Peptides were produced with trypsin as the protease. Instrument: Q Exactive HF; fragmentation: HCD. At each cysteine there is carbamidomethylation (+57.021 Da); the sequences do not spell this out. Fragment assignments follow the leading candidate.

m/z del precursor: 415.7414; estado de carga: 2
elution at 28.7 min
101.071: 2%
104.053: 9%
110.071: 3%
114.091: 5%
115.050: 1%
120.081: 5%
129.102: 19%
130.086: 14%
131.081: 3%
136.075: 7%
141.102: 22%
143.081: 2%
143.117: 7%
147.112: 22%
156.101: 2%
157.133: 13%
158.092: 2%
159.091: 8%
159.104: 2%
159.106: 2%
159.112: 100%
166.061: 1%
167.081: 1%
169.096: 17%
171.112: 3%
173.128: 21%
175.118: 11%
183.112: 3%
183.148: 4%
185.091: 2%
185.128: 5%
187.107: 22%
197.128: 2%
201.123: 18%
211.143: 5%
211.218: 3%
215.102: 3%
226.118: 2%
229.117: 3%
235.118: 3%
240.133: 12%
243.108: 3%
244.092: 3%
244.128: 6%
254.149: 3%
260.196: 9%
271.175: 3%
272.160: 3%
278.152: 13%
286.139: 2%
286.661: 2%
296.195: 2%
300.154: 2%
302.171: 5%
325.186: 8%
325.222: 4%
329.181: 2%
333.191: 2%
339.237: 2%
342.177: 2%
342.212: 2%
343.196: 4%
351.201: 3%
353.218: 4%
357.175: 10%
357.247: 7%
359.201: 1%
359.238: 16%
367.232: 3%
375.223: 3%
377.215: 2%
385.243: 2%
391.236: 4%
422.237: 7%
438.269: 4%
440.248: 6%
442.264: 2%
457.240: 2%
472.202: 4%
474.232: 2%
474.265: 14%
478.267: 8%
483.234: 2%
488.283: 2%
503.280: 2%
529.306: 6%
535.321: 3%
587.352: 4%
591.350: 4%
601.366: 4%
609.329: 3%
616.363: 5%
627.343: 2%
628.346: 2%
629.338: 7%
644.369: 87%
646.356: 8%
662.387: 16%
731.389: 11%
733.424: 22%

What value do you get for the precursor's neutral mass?
With 1.00728 as the proton mass, (m/z − 1.00728) × 2 = 829.468 Da.

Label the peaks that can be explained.
147.112 y1 +K; 278.152 y2 +M; 391.236 y3 +I; 478.267 y4 +S; 591.350 y5 +I; 662.387 y6 +A; 733.424 y7 +A; 169.096 b2 +PA; 240.133 b3 +A; 353.218 b4 +I; 440.248 b5 +S; 129.102 y1-H2O; 130.086 y1-NH3; 422.237 b5-H2O; 535.321 b6-H2O; 141.102 a2; 325.222 a4; 254.149 internal AIS-H2O; 272.160 internal AIS; 343.196 internal AAIS; 385.243 internal AISI; 104.053 Imm-M

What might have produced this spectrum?
1. PAAISIMK: very strong, 99%

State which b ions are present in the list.
b2, b3, b4 and b5.

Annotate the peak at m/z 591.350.
The signal at m/z 591.350 is annotated y5: the last 5 residues (ISIMK), charge 1+.

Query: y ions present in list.
y1, y2, y3, y4, y5, y6 and y7.

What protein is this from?
protein-ribulosamine 3-kinase (LOC116288769, A0A6P8H884, Actinia tenebrosa), residues 296 to 303.